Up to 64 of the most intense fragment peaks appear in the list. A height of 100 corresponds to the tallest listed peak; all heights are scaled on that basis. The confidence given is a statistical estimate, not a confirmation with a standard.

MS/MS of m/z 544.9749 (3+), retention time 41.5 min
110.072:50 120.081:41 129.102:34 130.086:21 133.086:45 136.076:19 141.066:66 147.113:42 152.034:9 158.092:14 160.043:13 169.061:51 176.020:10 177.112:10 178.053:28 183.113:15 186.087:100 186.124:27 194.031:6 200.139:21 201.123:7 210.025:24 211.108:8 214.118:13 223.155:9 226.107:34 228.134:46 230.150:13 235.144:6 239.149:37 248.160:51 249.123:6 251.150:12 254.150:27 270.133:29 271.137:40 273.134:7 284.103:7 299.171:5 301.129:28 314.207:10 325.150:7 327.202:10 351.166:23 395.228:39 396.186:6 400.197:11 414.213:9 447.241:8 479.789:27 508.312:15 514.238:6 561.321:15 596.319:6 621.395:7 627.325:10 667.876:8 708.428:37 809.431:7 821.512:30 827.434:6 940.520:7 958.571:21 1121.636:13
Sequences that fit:
  ANLNVYHISIIFTK	high
Theoretical neutral mass: 1631.9035 Da
Bond coverage: 11 of 13
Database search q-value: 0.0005
Neutral mass: 1631.903 Da
Annotated peaks: 147.113: y1 | 248.160: y2 | 395.228: y3 | 508.312: y4 | 621.395: y5 | 708.428: y6 | 821.512: y7 | 958.571: y8 | 479.789: y8++ | 1121.636: y9 | 561.321: y9++ | 667.876: y11++ | 186.087: b2 | 299.171: b3 | 129.102: y1-H2O | 130.086: y1-NH3 | 230.150: y2-H2O | 169.061: b2-NH3 | 396.186: b4-NH3 | 158.092: a2 | 183.113: IS-H2O internal | 186.124: NV-CO internal | 200.139: NL-CO internal | 201.123: IS internal | 214.118: NV internal | 223.155: HI-CO internal | 228.134: NL internal | 249.123: FT internal | 251.150: HI internal | 273.134: YH-CO internal | 301.129: YH internal | 314.207: ISI internal | 327.202: LNV internal | 400.197: VYH internal | 414.213: YHI internal | 514.238: NVYH internal | 110.072: H immonium | 120.081: F immonium | 136.076: Y immonium

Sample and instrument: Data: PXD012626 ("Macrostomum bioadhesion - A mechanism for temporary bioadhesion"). Sample source (organism): Macrostomum lignano. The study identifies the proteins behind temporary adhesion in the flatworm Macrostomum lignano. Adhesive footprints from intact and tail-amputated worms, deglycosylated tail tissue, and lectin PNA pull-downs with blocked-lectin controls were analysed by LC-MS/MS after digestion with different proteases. Recorded for this sample: strain: DV1; material: adhesive footprints. Digest: trypsin. Fragmentation by HCD; spectra measured on Q Exactive.